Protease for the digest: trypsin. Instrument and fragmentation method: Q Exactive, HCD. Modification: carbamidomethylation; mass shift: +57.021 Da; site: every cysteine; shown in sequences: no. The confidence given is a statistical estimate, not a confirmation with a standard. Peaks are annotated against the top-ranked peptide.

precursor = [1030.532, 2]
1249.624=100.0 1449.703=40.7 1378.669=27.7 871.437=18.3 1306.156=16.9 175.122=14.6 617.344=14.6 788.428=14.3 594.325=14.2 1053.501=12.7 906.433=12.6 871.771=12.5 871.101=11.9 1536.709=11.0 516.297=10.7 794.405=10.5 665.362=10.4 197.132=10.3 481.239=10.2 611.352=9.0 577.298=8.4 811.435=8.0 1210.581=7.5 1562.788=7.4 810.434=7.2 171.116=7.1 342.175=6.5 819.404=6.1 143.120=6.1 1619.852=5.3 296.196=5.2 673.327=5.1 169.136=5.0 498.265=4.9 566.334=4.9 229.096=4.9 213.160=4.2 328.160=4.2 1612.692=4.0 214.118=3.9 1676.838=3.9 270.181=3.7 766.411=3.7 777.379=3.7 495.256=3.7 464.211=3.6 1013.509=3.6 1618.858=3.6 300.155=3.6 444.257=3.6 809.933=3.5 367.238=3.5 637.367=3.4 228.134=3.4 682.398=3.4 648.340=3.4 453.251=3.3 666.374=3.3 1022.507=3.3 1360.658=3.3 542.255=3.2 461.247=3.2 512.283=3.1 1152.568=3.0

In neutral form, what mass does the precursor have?
The value is 2059.049 Da, the product of (m/z − 1.00728) and 2.

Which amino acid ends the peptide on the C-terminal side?
R, that is, arginine.

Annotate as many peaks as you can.
| m/z | ion |
|---|---|
| 175.122 | y1 |
| 516.297 | y4 |
| 617.344 | y5 |
| 819.404 | y7 |
| 906.433 | y8 |
| 1053.501 | y9 |
| 1152.568 | y10 |
| 1249.624 | y11 |
| 1378.669 | y12 |
| 1449.703 | y13 |
| 1562.788 | y14 |
| 1676.838 | y15 |
| 171.116 | b2 |
| 270.181 | b3 |
| 498.265 | b5 |
| 611.352 | b6 |
| 682.398 | b7 |
| 811.435 | b8 |
| 1360.658 | y12-H2O |
| 481.239 | b5-NH3 |
| 594.325 | b6-NH3 |
| 665.362 | b7-NH3 |
| 794.405 | b8-NH3 |
| 143.120 | a2 |
| 213.160 | int(IV) |
| 214.118 | int(VN) |
| 228.134 | int(NL) |
| 328.160 | int(VNN) |
| 342.175 | int(NNL) |

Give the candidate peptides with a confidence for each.
GIVNNLAEPVFSSDTPMIR [0.99]

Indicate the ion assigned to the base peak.
The annotation at m/z 1249.624 is y11, which stands for the last 11 residues (PVFSSDTPMIR), charge 1+.

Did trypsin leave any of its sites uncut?
No missed cleavages.

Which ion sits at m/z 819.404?
m/z: 819.404 | Ion: y7 | Description: the last 7 residues (SDTPMIR), charge 1+